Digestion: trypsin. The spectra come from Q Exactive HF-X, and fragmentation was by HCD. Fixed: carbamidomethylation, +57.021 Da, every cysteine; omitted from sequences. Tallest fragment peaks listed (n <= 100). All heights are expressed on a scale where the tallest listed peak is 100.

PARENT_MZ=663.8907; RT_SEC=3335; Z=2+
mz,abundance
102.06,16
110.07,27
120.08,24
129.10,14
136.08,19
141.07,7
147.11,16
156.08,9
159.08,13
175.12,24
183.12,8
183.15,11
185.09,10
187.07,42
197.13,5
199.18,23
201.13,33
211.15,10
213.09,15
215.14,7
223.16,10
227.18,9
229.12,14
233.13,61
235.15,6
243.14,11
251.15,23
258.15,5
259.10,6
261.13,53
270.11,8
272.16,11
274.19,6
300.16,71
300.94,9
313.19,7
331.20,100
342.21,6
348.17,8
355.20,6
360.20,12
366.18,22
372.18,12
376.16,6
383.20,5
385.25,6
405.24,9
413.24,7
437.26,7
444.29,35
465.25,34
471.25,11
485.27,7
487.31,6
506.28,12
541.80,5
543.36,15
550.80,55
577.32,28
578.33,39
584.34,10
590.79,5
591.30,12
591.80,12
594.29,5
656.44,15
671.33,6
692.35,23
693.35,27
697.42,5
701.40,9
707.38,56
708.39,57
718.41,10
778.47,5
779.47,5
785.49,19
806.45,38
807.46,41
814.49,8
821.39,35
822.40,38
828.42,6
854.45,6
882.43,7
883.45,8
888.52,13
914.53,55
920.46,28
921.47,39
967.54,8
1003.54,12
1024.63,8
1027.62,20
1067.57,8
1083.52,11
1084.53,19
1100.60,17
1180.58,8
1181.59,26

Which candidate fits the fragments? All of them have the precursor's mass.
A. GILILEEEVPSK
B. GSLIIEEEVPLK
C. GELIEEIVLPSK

Chosen: C (GELIEEIVLPSK). For the b and y ions, the match counts are 2 for A, 3 for B and 12 for C.

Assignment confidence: near certain, 99%
Assigned peaks: imm E 102.06, y1-H2O 129.10, y1 147.11, a2 159.08, b2 187.07, a3 272.16, b3 300.16, y3-H2O 313.19, y3 331.20, internal EIV 342.21, internal IEE 372.18, a4 385.25, b4 413.24, y4 444.29, internal EEIV 471.25, internal ELIE 485.27, y5 543.36, y6 656.44, b6 671.33, y7 785.49, y8 914.53, y9 1027.62
Likely also present: HLDVIEVPYVEDATMVR (3+, m/z 662.68): y1 175.12, b2 251.15, y2 274.19, b3 366.18, y3 405.24, b4 465.25, y4 506.28, y5 577.32, y6 692.35, b6 707.38, b7 806.45, y7 821.39, y8 920.46, y9 1083.52, y10 1180.58